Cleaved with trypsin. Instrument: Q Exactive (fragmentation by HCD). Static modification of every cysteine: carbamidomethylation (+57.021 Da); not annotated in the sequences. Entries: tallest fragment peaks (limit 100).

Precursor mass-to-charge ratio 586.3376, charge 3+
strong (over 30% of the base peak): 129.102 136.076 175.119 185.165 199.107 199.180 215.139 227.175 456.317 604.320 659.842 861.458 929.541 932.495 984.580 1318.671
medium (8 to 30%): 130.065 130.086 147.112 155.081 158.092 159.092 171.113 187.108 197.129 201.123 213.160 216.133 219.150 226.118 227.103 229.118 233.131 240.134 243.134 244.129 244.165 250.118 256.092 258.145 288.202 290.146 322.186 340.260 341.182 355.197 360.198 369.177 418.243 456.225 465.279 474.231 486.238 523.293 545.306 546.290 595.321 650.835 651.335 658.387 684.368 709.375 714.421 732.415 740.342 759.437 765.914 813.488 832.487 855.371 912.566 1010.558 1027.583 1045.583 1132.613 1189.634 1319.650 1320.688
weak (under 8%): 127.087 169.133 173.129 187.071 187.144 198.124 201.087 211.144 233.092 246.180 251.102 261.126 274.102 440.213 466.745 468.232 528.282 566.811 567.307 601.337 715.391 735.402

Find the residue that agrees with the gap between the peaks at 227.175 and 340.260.
The match is leucine or isoleucine (L/I): gap 113.085, residue mass 113.084.

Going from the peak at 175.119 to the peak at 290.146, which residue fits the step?
Delta = 115.027; match: aspartate (D) (residue mass 115.027).

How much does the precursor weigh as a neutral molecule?
It comes to 1755.991 Da, via (m/z − 1.00728) × 3.

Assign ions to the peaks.
199.180 -> a2, 227.175 -> b2, 932.495 -> y7, 175.119 -> y1, 604.320 -> y4, 1318.671 -> y11, 659.842 -> y11++, 861.458 -> y6, 1189.634 -> y10, 732.415 -> y5, 709.375 -> y12++, 595.321 -> y10++, 240.134 -> int GSI-H2O, 418.243 -> y3, 1045.583 -> y8, 1132.613 -> y9, 651.335 -> y11-H2O++ 13C, 765.914 -> y13++, 650.835 -> y11-H2O++, 258.145 -> int GSI, 159.092 -> immonium W, 256.092 -> int EGS-H2O, 290.146 -> y2, 158.092 -> y1-NH3, 523.293 -> y8++, 340.260 -> b3, 567.307 -> y9++ 13C, 274.102 -> int EGS, 715.391 -> y5-NH3, 566.811 -> y9++

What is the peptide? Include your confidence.
LLLVEGSIAEKWKDR (confidence 99%)

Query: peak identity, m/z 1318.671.
m/z 1318.671 is identified as y11, representing the last 11 residues (EGSIAEKWKDR), charge 1+.

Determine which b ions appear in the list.
b2 and b3.

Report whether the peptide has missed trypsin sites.
2 left uncut: after K11 and K13.

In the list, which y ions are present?
y1, y2, y3, y4, y5, y6, y7, y8, y9, y10, y11, y12 and y13.